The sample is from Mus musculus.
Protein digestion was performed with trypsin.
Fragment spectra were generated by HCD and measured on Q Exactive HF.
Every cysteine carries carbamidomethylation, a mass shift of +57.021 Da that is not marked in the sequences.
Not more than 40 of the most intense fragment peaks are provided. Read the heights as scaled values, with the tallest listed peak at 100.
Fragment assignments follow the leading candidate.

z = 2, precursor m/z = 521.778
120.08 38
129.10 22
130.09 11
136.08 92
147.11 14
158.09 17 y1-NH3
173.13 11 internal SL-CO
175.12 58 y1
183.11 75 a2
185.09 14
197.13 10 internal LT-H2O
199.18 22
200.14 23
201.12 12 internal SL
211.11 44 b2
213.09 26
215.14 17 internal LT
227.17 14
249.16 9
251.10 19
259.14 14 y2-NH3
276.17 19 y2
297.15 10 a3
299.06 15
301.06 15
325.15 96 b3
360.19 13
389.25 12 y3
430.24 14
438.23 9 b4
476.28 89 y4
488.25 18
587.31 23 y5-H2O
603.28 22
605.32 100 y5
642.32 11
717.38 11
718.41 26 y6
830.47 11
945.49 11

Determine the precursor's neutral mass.
With 1.00728 as the proton mass, (m/z − 1.00728) × 2 = 1041.541 Da.

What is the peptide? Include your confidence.
[-17.0265]-QVNLESLTR
Conf.: confident, 99%